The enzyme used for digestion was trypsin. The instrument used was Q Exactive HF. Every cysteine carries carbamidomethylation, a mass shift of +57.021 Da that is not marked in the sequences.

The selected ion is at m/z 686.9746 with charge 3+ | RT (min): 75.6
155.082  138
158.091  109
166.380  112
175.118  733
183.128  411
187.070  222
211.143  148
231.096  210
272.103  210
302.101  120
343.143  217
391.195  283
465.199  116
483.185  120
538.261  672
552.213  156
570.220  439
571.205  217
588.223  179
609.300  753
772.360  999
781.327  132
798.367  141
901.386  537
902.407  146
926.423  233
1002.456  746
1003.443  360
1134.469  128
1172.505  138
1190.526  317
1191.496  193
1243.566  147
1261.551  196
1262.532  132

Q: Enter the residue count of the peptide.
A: 19 residues in total.

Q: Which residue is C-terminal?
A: Arginine (R)

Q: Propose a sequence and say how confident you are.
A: {"QAGEDSPLAGMTEYAFTDR": "secure"}

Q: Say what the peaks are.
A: y6 at 772.360 | y5 at 609.300 | y8 at 1002.456 | y1 at 175.118 | y4 at 538.261 | b6-H2O at 570.220 | y10 at 1190.526 | y3 at 391.195 | b10 at 926.423 | internal GE at 187.070 | b6-NH3 at 571.205 | internal TE at 231.096 | y11 at 1261.551 | b6 at 588.223 | internal PL at 211.143 | b8 at 798.367 | y10-H2O at 1172.505 | b8-NH3 at 781.327 | internal GED at 302.101 | b5-H2O at 483.185 | internal TEYA at 465.199 | y1-NH3 at 158.091

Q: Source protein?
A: Sugar ABC transporter, sugar-binding protein (rafE, A0A0H2URJ7), residues 354 to 372.

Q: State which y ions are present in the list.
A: y1, y3, y4, y5, y6, y8, y10 and y11.

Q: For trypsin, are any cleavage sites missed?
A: Zero.

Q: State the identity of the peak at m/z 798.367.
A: The signal at m/z 798.367 is annotated b8: the first 8 residues (QAGEDSPL), charge 1+.